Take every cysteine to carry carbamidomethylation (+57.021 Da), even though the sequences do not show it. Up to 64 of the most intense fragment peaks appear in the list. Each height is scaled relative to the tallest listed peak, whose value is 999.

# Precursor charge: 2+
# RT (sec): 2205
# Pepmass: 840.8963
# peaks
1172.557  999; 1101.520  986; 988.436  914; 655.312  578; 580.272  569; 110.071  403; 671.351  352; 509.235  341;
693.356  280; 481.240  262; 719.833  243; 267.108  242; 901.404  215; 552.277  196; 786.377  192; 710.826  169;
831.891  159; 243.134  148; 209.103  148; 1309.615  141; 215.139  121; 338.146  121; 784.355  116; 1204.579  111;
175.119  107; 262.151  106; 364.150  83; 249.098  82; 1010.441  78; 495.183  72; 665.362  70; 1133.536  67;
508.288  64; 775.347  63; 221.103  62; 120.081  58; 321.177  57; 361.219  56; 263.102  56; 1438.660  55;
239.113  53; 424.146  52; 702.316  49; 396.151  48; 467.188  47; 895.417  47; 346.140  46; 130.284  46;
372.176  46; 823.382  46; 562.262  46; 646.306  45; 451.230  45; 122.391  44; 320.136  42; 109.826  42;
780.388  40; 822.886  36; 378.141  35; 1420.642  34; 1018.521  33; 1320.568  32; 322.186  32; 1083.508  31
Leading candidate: LEEHALSDDYFVSR
Confidence: 99%
Other possibilities: none close
Calculated mass: 1679.7791 Da
Precursor mass error: -0.6 ppm
Bonds covered: 13 of 13
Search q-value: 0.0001
From protein: Citrate synthase (C0Q91_22285, A0A2A2UCH6)
Location: 344-357
Taxon: Streptomyces albidoflavus
Residues the ladder does not order: none
Assigned peaks: {"110.071": "imm. H", "120.081": "imm. F", "175.119": "y1", "209.103": "internal HA", "215.139": "a2", "239.113": "internal EH-CO", "243.134": "b2", "249.098": "internal EH-H2O", "262.151": "y2", "267.108": "internal EH", "320.136": "internal EHA-H2O", "322.186": "internal HAL", "338.146": "internal EHA", "361.219": "y3", "372.176": "b3", "378.141": "internal EEH-H2O", "396.151": "internal EEH", "451.230": "internal EHAL", "467.188": "internal EEHA", "481.240": "a4", "508.288": "y4", "509.235": "b4", "552.277": "a5", "562.262": "b5-H2O", "580.272": "b5", "646.306": "y11-H2O²⁺", "655.312": "y11²⁺", "665.362": "a6", "671.351": "y5", "693.356": "b6", "710.826": "y12-H2O²⁺", "719.833": "y12²⁺", "775.347": "y13-H2O²⁺", "780.388": "b7", "784.355": "y13²⁺", "786.377": "y6", "831.891": "prec-H2O²⁺", "895.417": "b8", "901.404": "y7", "988.436": "y8", "1010.441": "b9", "1083.508": "y9-H2O", "1101.520": "y9", "1172.557": "y10", "1309.615": "y11", "1320.568": "b11", "1420.642": "y12-H2O", "1438.660": "y12"}

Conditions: Digest: trypsin. Fragmentation by HCD; spectra measured on Orbitrap Exploris 480.